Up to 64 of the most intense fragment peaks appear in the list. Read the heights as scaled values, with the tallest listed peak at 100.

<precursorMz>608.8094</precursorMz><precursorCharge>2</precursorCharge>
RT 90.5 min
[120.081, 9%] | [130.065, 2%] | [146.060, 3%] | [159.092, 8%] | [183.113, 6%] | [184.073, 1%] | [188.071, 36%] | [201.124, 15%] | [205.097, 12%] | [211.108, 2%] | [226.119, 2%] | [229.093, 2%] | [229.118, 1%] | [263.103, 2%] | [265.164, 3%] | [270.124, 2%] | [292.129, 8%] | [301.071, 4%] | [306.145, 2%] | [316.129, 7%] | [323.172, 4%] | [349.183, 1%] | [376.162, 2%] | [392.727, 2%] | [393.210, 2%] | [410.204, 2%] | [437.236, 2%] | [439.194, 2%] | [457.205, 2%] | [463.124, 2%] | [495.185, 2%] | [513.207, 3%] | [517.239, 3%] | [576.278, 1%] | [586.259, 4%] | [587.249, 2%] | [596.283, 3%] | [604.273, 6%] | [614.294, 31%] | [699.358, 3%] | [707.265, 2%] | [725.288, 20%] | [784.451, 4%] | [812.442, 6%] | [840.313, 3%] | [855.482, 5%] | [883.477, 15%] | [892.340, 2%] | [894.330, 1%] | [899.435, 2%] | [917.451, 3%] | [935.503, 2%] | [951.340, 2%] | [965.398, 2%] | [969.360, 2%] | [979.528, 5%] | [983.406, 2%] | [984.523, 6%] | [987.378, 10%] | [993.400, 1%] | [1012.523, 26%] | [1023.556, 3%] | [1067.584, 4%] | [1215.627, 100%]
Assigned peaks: 205.097 -> y1 +W, 917.451 -> y7, 699.358 -> b5, 812.442 -> b6 +I, 883.477 -> b7 +A, 1012.523 -> b8 +E, 316.129 -> y2-H2O, 614.294 -> y5-H2O, 899.435 -> y7-H2O, 784.451 -> a6, 855.482 -> a7, 984.523 -> a8, 159.092 -> imm W
Rank 1: WIRENIAEW (very high, 99%)
Error: +0.5 ppm | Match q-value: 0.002 | Residues whose order the peaks leave open: W1-I2, R3-N5

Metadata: The sample was sourced from Homo sapiens. Experimental condition: material: primary tumor tissue (large intestine); clinical group: colorectal adenocarcinoma; extract: HLA class I peptides (W6/32 immunoprecipitation). Digestion: none; peptides measured without protease treatment. Tandem mass spectra were obtained on Orbitrap Ascend.